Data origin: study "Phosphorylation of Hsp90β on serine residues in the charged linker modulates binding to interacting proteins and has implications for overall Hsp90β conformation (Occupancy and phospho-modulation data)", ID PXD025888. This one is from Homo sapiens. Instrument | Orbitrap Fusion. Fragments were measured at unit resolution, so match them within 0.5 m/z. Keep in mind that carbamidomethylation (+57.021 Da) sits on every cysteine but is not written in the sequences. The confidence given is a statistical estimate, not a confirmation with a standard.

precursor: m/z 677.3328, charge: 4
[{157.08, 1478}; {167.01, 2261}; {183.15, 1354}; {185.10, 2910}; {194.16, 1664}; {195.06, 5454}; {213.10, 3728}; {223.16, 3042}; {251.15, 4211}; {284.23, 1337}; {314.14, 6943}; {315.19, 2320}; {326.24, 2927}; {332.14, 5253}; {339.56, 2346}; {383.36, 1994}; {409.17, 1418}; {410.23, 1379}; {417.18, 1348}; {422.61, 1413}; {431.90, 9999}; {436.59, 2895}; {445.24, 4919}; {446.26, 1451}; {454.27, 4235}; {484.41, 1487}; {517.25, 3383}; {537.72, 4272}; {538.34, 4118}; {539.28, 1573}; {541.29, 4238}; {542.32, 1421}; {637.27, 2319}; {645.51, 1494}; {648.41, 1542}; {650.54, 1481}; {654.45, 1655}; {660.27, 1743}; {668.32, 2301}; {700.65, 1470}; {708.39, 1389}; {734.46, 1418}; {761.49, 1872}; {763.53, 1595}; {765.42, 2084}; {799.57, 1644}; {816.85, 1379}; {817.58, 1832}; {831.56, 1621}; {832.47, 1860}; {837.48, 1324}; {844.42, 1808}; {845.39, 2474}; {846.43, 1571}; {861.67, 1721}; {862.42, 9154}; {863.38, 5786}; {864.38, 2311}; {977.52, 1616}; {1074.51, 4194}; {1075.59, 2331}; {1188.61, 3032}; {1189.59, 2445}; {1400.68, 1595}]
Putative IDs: {"GHHLPSENLGK(+8.01)EPLDPDPSHSPSDK(+8.01)": 0.99}
Molecular formula: C103[13C]12H176N30[15N]4O41 | Calculated monoisotopic mass: 2705.3016 Da | Intensity explained: 58% | Protein: Torsin-1A-interacting protein 2 (TOR1AIP2, Q8NFQ8) | Residues: 100-124 | Protein's organism: Homo sapiens | Precursor neutral mass: 2705.302 Da
Peaks accounted for: {"167.01": "a2 or b3^2", "195.06": "b2", "223.16": "b4^2", "314.14": "b3-H2O", "332.14": "b3", "383.36": "y7^2", "431.90": "y8^2", "436.59": "b12^3 or b8^2", "445.24": "b4", "446.26": "b4 isotope", "454.27": "y4", "537.72": "y10^2", "541.29": "y5", "645.51": "b12-H2O^2", "650.54": "y18^3", "654.45": "b12^2", "660.27": "y6-H2O", "700.65": "y13^2", "765.42": "y7", "816.85": "b15^2", "844.42": "y8-H2O or a8", "845.39": "y8-NH3", "846.43": "y8-NH3 isotope", "861.67": "y16^2", "862.42": "y8", "863.38": "y8 isotope", "977.52": "y9", "1074.51": "y10", "1075.59": "y10 isotope"}